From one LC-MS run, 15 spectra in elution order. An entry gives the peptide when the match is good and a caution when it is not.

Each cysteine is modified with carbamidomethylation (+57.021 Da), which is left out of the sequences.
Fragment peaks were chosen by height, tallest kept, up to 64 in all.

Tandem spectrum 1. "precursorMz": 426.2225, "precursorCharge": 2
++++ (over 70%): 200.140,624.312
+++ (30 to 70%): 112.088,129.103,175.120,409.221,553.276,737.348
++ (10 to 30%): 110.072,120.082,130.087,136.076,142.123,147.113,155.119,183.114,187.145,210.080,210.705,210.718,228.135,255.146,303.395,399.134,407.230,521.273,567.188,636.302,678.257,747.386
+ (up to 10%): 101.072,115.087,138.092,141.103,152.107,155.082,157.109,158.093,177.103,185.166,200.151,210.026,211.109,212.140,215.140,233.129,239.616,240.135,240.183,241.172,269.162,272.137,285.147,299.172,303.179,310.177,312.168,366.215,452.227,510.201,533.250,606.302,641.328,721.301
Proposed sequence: NLATYNR
Estimated probability: 0.65
Other possibilities: LTDNPYK via the M+1 peak, probability 0.15
The evidence is split between these peptides.
Neutral mass: 850.430 Da
Ions assigned for the leading candidate: y5+ (624.31); a2+ (200.14); Imm-R-NH3 (112.09); y1+ (175.12); y4+ (553.28); b2+ (228.14); Imm-Y (136.08); y3+ (452.23); y5-H2O+ (606.30); b2-NH3+ (211.11); y2-NH3+ (272.14); y1-NH3+ (158.09); y1-H2O+ (157.11); b3+ (299.17)

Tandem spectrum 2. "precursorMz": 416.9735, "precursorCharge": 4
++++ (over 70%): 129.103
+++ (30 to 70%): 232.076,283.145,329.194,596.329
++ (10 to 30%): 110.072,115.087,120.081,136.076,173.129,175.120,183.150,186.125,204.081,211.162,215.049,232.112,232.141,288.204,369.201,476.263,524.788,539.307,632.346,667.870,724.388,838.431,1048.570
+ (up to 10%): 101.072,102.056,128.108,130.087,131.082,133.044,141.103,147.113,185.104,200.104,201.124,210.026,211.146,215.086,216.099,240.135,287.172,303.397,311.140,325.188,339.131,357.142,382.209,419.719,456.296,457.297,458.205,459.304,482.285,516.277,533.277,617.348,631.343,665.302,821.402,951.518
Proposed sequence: unassigned
Neutral mass: 1663.865 Da

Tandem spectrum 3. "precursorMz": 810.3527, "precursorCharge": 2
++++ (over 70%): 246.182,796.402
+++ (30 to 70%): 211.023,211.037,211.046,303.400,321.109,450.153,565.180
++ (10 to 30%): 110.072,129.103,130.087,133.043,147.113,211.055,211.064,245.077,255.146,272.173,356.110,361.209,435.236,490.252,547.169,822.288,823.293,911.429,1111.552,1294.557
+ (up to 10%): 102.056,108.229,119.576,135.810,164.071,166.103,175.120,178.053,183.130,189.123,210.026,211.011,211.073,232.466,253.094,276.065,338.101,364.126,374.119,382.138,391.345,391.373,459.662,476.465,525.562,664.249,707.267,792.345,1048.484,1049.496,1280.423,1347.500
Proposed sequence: no reliable match
Neutral mass: 1618.691 Da

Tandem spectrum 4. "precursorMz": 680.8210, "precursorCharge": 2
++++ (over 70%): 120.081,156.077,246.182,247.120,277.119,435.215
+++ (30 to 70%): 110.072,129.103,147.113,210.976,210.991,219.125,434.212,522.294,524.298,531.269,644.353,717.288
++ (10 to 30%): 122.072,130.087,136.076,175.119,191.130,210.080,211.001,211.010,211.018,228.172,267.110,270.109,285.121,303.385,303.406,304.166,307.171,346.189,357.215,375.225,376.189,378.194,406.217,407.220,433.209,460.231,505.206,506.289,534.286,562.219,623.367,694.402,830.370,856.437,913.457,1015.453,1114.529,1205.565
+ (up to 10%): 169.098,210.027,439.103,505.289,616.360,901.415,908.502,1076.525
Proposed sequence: TMLNPDQGQSNR
Estimated probability: 0.45
Neutral mass: 1359.627 Da
Ions assigned: y1+ (175.12); y9+ (1015.45); b4+ (460.23); y3+ (376.19); y8+ (901.42)

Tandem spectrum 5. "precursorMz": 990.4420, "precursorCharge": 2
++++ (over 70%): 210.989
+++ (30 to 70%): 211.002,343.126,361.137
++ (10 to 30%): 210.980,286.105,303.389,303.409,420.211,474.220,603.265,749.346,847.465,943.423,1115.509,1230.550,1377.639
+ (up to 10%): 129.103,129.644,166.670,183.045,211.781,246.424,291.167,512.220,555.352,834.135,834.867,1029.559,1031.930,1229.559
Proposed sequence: no reliable match
Neutral mass: 1978.869 Da

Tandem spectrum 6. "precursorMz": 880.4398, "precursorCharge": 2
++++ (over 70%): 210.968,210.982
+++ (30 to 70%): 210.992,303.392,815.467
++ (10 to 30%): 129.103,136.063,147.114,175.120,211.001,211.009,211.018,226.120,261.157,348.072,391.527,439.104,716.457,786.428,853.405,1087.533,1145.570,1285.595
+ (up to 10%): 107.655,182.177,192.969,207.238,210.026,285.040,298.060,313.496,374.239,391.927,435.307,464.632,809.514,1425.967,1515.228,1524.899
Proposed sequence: KENKDFYCTVTINK
Estimated probability: 0.90
Modifications: only the fixed ones; Neutral mass: 1758.865 Da; Order taken from the database: K1-D5, F6-V10
Ions assigned: y1-H2O+ (129.10); y2+ (261.16); y1+ (147.11); y9+ (1145.57); b10+ (1285.60); y3+ (374.24)

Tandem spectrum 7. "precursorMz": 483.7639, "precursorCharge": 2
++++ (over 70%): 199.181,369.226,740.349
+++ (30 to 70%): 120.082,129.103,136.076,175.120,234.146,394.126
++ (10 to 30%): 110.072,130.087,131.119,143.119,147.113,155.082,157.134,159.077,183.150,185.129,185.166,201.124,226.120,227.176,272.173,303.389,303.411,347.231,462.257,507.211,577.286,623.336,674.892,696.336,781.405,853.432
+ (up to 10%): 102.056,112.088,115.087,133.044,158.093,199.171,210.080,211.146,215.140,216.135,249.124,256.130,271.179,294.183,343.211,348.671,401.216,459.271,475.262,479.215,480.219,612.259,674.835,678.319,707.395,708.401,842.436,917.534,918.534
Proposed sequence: IIYPWM(+15.99)K
Estimated probability: 0.85
Modifications: oxidation on M6; Neutral mass: 965.513 Da; Order taken from the database: P4-M6
Ions assigned: y5+ (740.35); a2+ (199.18); y1-H2O+ (129.10); Imm-Y (136.08); y1+ (147.11); y6+ (853.43); b2+ (227.18); y1-NH3+ (130.09); y4+ (577.29)

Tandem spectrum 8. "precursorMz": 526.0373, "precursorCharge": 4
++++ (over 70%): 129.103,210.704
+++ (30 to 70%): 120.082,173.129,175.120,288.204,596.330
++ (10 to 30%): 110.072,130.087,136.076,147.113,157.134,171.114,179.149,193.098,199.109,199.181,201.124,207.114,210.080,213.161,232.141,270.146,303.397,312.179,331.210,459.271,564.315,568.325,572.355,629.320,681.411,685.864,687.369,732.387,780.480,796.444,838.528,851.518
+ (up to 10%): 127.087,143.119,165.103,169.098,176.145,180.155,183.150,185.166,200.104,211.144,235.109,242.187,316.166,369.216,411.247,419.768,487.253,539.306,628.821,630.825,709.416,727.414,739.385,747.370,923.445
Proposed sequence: LKSFEDKPFAAASIGQVHR
Estimated probability: 0.90
Modifications: none; Neutral mass: 2100.120 Da; Order taken from the database: L1-K2, S3-A12
Ions assigned: y5+ (596.33); Imm-F (120.08); y1+ (175.12); y7+ (796.44); Imm-H (110.07); y2+ (312.18); y3+ (411.25); y4+ (539.31); y6+ (709.42); b2+ (242.19)

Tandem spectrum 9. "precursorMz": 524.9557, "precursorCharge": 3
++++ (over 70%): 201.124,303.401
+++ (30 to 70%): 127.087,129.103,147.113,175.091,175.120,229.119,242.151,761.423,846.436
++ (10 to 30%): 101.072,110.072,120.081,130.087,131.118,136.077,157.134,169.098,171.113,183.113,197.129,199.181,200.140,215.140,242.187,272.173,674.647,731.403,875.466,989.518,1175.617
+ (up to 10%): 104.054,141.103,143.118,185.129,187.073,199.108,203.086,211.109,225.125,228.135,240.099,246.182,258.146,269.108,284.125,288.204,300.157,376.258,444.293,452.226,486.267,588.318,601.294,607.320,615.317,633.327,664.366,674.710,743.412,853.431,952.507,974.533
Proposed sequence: no peptide assigned
Neutral mass: 1571.845 Da

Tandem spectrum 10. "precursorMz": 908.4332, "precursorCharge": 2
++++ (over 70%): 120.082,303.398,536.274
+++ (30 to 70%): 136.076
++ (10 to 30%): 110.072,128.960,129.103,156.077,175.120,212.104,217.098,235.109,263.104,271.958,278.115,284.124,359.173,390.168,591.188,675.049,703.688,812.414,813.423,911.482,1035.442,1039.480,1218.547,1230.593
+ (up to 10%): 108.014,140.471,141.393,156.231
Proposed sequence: no confident match
Neutral mass: 1814.852 Da

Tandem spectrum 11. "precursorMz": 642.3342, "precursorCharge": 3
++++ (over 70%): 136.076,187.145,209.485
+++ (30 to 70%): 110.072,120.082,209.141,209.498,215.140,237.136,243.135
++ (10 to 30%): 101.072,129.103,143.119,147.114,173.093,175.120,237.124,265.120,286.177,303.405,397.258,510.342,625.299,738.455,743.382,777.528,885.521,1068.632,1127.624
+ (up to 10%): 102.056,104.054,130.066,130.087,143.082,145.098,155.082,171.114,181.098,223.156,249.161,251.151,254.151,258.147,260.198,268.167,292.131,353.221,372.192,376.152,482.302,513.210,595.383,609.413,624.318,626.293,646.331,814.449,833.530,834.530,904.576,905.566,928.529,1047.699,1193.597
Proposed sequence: IEYTYQNQFEVIHIK
Estimated probability: 0.99
Modifications: none; Neutral mass: 1923.981 Da; Order taken from the database: I1-E2, Y3-Q6, N7-Q8
Ions assigned: Imm-Y (136.08); a2+ (215.14); Imm-H (110.07); b2+ (243.14); Imm-F (120.08); y1-H2O+ (129.10); y7+ (885.52); Imm-Q (101.07); y1+ (147.11); y6+ (738.46); y4+ (510.34); y3+ (397.26); y9+ (1127.62); y1-NH3+ (130.09); Imm-E (102.06); y5+ (609.41); y2+ (260.20)

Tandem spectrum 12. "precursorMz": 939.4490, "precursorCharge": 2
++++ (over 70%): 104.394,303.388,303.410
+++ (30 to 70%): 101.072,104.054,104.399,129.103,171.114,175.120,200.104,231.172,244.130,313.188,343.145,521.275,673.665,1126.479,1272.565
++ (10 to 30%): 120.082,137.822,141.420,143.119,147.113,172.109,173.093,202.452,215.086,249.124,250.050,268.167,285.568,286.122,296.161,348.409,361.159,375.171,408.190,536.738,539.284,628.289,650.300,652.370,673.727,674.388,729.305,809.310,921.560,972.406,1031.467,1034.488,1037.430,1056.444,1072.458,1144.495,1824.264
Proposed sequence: unassigned
Neutral mass: 1876.883 Da

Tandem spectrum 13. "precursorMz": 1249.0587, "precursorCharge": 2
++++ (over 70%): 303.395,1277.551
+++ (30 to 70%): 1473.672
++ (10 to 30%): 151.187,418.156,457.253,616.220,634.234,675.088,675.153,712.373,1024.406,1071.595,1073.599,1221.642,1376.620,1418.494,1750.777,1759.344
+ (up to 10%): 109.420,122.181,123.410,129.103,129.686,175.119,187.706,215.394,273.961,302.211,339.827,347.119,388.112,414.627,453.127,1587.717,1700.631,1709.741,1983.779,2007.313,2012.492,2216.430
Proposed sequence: unassigned
Neutral mass: 2496.103 Da

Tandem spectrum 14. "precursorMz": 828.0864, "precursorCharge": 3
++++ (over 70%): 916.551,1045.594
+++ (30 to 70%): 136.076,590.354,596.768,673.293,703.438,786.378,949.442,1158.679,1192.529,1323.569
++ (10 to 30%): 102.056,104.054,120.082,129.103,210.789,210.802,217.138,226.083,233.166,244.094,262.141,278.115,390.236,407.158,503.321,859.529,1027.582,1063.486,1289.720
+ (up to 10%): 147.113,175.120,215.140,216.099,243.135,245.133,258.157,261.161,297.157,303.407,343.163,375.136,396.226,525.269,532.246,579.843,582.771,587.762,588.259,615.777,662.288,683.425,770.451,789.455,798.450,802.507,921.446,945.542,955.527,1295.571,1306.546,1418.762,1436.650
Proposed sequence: not identified
Neutral mass: 2481.237 Da

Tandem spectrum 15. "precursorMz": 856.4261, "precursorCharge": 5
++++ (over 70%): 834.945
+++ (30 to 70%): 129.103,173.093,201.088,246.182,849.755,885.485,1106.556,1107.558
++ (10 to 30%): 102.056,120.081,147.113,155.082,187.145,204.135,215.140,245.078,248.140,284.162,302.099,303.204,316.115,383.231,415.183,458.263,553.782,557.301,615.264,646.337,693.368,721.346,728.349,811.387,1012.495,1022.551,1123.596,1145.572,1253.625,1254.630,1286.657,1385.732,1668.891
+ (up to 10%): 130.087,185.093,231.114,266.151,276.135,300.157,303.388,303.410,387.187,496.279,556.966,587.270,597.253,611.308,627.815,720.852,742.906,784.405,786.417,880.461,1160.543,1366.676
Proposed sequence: not identified
Neutral mass: 4277.094 Da

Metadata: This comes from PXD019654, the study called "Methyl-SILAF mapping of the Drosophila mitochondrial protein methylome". The sample was obtained from Drosophila melanogaster. Cleaved with trypsin. Fragmentation technique: HCD.